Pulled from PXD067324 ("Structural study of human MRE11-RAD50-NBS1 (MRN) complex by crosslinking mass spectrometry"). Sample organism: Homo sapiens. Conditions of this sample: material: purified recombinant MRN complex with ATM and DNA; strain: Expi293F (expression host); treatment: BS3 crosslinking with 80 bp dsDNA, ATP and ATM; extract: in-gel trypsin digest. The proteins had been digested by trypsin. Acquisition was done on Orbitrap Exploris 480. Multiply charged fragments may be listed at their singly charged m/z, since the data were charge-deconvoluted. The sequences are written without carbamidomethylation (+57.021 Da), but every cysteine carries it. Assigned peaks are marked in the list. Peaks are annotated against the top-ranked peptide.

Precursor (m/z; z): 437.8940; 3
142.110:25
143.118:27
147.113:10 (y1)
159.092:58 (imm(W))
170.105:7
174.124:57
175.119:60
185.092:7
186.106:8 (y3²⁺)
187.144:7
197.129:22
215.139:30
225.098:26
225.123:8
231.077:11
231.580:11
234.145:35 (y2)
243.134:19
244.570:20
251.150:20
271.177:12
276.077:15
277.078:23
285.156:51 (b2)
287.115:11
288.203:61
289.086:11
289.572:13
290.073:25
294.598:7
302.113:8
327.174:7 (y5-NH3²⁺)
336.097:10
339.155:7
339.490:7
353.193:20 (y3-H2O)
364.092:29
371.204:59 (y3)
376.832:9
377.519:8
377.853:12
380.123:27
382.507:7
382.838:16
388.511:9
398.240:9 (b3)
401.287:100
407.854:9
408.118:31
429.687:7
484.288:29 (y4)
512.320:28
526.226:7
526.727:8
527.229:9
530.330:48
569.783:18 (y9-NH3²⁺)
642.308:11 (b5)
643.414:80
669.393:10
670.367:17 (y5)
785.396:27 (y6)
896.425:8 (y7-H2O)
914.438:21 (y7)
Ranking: {"K(+27.99)QLEDWLHSK": "90%"}
Elemental formula: C59H90N16O18; Theoretical neutral mass: 1310.6619 Da; Error: -1.3 ppm; Explained intensity: 28%; Cleavages seen: 8 of 9; Source protein: DNA repair protein RAD50 (RAD50, Q92878); Location: 574-583; Protein's organism: Homo sapiens; Precursor neutral mass: 1310.660 Da